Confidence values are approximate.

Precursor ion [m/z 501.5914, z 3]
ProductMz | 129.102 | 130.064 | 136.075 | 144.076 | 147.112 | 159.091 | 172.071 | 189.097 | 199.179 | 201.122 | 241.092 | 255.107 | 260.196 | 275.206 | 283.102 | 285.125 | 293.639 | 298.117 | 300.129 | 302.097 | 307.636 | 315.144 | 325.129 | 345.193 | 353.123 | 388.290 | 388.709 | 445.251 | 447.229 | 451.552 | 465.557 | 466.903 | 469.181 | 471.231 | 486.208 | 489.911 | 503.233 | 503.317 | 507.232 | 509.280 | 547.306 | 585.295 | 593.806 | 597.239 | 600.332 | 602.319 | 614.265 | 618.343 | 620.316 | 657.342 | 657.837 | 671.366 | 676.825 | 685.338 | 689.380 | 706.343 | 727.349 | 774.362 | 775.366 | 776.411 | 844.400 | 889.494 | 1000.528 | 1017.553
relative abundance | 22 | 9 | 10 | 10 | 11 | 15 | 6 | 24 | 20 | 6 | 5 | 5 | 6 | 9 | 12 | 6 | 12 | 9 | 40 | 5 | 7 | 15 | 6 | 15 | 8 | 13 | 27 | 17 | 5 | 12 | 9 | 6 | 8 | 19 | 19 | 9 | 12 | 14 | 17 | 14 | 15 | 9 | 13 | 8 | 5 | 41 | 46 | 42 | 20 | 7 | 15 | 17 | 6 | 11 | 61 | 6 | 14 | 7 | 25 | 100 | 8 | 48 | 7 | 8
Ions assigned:
mz,ion
147.11,y1 +K
275.21,y2 +K
388.29,y3 +L
503.32,y4 +D
618.34,y5 +D
689.38,y6 +A
345.19,y6^2
776.41,y7 +S
388.71,y7^2
889.49,y8 +L
445.25,y8^2
1017.55,y9 +Q
509.28,y9^2
602.32,y10^2 +W
172.07,b1 +(cam)-N
300.13,b2 +Q
486.21,b3 +W
614.27,b4 +Q
727.35,b5 +L
129.10,y1-H2O
600.33,y5-H2O
671.37,y6-H2O
1000.53,y9-NH3
593.81,y10-NH3^2
657.34,y11-H2O^2
657.84,y11-NH3^2
283.10,b2-NH3
469.18,b3-NH3
597.24,b4-NH3
144.08,a1
201.12,int LS
302.10,int ADD
315.14,int QW
159.09,immonium W
Candidates, best first: {"(cam)-NQWQLSADDLKK": "85%", "other": "15%"}
Calculated mass: 1501.7525 Da; Mass error: -0.1 ppm; Bond coverage: 11 of 11; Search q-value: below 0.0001; From protein: 2',3'-cyclic-nucleotide 3'-phosphodiesterase (CNP, P09543); Neutral mass: 1501.752 Da; Residues whose order the peaks leave open: none

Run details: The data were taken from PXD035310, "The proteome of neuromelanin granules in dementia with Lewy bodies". The biological material was derived from Homo sapiens. Protein digestion was performed with trypsin. The spectra come from Orbitrap Fusion Lumos, and fragmentation was by HCD.